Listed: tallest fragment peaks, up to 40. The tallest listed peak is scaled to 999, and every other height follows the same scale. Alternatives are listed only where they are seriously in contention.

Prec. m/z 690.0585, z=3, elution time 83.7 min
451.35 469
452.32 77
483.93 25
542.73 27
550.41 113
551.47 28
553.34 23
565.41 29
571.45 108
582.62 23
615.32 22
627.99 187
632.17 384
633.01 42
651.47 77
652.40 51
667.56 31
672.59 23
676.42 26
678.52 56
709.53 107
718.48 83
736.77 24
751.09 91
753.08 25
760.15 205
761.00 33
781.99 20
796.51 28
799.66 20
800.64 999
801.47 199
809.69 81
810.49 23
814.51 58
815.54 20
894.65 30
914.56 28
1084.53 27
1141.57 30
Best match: (tmtpro)-SYETWIGIYTVK(tmtpro) [confident, 99%]
Modified residues: a TMTpro tag on the N-terminus and a TMTpro tag on K12 | Calculated monoisotopic mass: 2067.1538 Da | Bonds covered: 6 of 11 | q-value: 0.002 | Protein: Mammalian ependymin-related protein 1 (EPDR1, Q9UM22) | Residues: 159-170 | Order not fixed by the main ion series: S1-I6
Peak assignments: y1 = 451.35 | y1 isotope = 452.32 | b6++ = 542.73 | y2 = 550.41 | y2 isotope = 551.47 | b7++ = 571.45 | b8++ = 627.99 | y3 = 651.47 | b9++ = 709.53 | b10-H2O++ = 751.09 | b10++ = 760.15 | y4-H2O = 796.51 | b11-H2O++ = 800.64 | b11++ = 809.69 | y4 = 814.51 | y4 isotope = 815.54 | b6 = 1084.53 | b7 = 1141.57

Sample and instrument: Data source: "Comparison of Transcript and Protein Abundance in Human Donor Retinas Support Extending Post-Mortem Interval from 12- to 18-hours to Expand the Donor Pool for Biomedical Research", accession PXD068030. Sample source (organism): Homo sapiens. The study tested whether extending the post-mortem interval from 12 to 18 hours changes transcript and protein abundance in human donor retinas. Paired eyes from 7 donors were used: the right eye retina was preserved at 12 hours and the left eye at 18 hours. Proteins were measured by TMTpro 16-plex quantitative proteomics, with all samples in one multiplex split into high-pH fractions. Conditions of this sample: material: retina (macular punch inferior to fovea); mixed in multiplex: post-mortem interval 12 h and 18 h, 7 donors; fraction: high pH fraction 33% acetonitrile. Proteolytic enzyme: trypsin. Instrument used: Orbitrap Eclipse. Fragmentation used: CID. Expect fragment mass errors of up to 0.5 m/z.